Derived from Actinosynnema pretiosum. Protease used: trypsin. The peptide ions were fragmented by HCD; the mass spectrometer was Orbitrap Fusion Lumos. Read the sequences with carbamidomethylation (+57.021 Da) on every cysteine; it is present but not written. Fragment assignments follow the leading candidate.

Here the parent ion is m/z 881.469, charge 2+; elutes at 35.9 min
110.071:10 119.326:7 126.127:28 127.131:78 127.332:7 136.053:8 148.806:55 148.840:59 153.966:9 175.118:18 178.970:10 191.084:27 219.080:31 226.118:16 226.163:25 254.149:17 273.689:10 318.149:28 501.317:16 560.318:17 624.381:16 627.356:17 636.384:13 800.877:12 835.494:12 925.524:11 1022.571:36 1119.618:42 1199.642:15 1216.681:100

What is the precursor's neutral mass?
The value is 1760.923 Da, the product of (m/z − 1.00728) and 2.

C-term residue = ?
That is arginine (R).

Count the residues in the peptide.
16 residues in total.

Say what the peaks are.
ion	m/z
y1	175.118
y5	627.356
y8	925.524
y9	1022.571
y10	1119.618
y10 2+	560.318
y11	1216.681
b2	219.080
b3	318.149
y11-NH3	1199.642
b3-CH4SO	254.149
a2	191.084
internal-PQ	226.118

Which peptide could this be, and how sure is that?
M[Oxidation]AVLDPPPALNPQQVR
Estimated probability: 0.99

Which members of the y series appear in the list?
y1, y5, y8, y9, y10 and y11.

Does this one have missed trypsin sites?
No.

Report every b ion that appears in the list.
b2 and b3.

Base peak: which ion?
That peak, m/z 1216.681, is y11: the last 11 residues (PPPALNPQQVR), charge 1+.